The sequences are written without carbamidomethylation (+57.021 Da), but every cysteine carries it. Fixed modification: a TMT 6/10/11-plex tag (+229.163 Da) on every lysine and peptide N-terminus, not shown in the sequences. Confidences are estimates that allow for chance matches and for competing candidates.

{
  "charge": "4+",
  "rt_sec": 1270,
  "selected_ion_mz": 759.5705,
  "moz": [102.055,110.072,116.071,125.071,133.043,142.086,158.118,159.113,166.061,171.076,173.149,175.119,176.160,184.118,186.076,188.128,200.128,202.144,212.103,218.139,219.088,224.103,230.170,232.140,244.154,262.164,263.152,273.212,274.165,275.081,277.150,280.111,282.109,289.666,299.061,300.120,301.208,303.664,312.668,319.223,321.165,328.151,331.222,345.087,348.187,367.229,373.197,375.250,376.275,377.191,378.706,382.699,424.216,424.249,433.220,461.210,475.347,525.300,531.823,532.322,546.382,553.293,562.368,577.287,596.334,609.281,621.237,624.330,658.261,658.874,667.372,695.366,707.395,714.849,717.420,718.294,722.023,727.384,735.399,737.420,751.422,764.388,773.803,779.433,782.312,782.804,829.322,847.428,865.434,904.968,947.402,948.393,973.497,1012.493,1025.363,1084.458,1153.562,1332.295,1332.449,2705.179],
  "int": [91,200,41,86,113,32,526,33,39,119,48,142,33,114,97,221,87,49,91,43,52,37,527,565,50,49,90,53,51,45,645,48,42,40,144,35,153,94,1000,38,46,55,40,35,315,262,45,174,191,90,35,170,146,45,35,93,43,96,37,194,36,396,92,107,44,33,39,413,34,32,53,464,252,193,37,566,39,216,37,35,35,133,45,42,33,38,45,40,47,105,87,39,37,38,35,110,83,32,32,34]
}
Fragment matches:
* 312.668 = b4 2+
* 277.150 = b3 2+
* 718.294 = y7
* 232.140 = y2
* 230.170 = tag ion
* 695.366 = b5
* 624.330 = b4
* 553.293 = b3
* 348.187 = b5 2+
* 367.229 = b1
* 110.072 = Imm-H
* 382.699 = b6-H2O 2+
* 175.119 = y1
* 764.388 = b6-H2O
* 184.118 = b1 2+
* 133.043 = Imm-C(cam)
* 1084.458 = y10
* 525.300 = a3
* 303.664 = b4-H2O 2+
* 461.210 = y5
* 102.055 = Imm-E
* 947.402 = y9
* 667.372 = a5
* 865.434 = b7-H2O
* 275.081 = CN internal
* 424.249 = b2
* 829.322 = y8-NH3
* 596.334 = a4
* 621.237 = y6
* 1012.493 = b8
* 433.220 = b7-H2O 2+
* 782.312 = y14 2+
Call: HGEAASTECNSVCFGDHTQPCGGDGR
Estimated confidence: 99%
Lower-ranked matches: none
Modified residues: only the fixed ones
Theoretical neutral mass: 3034.2555 Da
Share of listed intensity explained: 57%
Bonds covered: 14 of 25
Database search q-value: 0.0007

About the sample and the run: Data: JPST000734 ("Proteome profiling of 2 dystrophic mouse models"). Taxonomy: Mus musculus. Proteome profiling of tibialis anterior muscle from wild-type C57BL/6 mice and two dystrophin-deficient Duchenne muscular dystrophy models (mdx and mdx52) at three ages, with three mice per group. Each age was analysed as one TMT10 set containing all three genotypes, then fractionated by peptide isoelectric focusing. Sample details: strain: C57BL/6 background; material: tibialis anterior muscle; health: mixed: healthy and Duchenne muscular dystrophy models; multiplexed genotypes: wild type, mdx, mdx52 (3 mice each); fraction: IEF fraction 55. Digestion protease: trypsin. The mass spectrometer used was Q Exactive, with HCD as the fragmentation method.